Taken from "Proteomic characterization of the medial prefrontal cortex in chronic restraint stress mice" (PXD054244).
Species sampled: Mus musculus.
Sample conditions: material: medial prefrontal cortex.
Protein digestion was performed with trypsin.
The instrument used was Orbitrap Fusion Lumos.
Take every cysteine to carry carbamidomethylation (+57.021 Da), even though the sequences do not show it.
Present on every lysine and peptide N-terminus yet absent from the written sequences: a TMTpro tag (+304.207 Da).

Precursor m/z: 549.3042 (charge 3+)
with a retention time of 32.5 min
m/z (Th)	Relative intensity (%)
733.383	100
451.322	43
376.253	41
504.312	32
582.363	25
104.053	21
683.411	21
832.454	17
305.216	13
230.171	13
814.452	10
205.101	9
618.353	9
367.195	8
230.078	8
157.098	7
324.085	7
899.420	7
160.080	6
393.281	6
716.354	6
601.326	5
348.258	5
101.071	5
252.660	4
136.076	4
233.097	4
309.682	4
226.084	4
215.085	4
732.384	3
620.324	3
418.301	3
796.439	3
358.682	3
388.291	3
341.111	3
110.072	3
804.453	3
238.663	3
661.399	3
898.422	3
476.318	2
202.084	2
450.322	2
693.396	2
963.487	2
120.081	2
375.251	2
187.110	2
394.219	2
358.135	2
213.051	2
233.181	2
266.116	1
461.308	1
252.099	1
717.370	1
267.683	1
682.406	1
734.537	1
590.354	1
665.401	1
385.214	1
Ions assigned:
451.322: y1
582.363: y2
683.411: y3
814.452: y4
376.253: b1
504.312: b2
618.353: b3
733.383: b4
832.454: b5
963.487: b6
665.401: y3-H2O
796.439: y4-H2O
601.326: b3-NH3
716.354: b4-NH3
348.258: a1
476.318: a2
804.453: a5
202.084: internal-ND-CO
205.101: internal-MT-CO
215.085: internal-MT-H2O
230.078: internal-ND
233.097: internal-MT
358.135: internal-QND
101.071: Imm-Q
104.053: Imm-M
305.216: intact tag
What it could be:
1. AQNDVMTMK, 0.99
Mods: only the fixed ones; Theoretical neutral mass: 1644.8824 Da; Backbone bonds with an ion: 8 of 8; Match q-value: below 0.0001; Source protein: B-cell receptor-associated protein 29 (Bcap29, Q61334); Location: 200-208